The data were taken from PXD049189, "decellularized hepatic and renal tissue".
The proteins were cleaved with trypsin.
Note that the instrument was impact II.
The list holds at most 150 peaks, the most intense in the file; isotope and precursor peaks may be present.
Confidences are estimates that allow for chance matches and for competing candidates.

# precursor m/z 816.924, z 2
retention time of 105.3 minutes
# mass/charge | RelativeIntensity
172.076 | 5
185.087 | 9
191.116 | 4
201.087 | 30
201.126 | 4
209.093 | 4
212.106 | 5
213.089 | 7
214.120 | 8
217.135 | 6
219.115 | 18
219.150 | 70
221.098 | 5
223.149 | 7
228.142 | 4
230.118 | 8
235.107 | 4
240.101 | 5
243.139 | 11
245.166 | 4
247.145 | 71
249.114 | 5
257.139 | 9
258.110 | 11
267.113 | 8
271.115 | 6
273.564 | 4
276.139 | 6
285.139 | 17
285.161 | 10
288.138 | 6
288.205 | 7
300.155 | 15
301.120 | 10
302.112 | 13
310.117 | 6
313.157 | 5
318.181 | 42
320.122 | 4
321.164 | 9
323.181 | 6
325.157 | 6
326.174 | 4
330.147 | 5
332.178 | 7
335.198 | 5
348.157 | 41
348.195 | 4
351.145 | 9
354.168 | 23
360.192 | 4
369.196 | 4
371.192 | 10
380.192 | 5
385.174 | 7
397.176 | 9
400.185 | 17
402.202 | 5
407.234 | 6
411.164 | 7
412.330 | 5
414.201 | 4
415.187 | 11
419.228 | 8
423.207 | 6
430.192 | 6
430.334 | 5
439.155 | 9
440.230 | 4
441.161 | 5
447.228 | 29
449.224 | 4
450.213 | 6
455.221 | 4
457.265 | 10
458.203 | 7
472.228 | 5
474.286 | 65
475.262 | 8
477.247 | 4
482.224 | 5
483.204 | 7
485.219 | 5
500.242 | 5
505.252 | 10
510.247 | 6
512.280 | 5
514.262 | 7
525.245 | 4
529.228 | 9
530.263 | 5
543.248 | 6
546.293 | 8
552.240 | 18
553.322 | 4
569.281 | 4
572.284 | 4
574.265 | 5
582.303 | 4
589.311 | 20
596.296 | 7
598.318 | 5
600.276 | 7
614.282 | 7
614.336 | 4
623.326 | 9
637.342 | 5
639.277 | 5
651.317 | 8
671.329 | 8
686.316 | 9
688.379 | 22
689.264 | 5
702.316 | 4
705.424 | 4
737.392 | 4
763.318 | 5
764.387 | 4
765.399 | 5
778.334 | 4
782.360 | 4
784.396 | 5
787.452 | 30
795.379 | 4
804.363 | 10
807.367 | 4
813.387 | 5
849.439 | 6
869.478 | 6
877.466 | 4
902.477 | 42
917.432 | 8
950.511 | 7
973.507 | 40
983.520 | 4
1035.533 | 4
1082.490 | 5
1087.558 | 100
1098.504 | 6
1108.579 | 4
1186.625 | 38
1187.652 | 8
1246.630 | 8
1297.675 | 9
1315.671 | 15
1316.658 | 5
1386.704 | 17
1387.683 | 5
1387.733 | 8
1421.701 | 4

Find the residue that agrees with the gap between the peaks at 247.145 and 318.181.
The spacing of 71.036 matches alanine (A), whose residue mass is 71.037.

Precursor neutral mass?
1631.833 Da, where the mass equals 2 times (m/z − 1.00728).

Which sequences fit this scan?
VFAEVNADVVDWIR (0.99)

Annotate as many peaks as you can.
y2 288.205, y3 474.286, y4 589.311, y5 688.379, y6 787.452, y7 902.477, y8 973.507, y9 1087.558, y10 1186.625, y11 1315.671, y12 1386.704, b2 247.145, b3 318.181, b4 447.228, b5 546.293, y4-17 572.284, a2 219.150, a4 419.228, internal-AE 201.087, internal-VN 214.120, internal-FA 219.115, internal-AEV 300.155, internal-FAE-18 330.147, internal-FAE 348.157, internal-VNAD 400.185, internal-AEVN 414.201

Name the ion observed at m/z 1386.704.
m/z 1386.704 is due to y12, that is, the last 12 residues (AEVNADVVDWIR), charge 1+.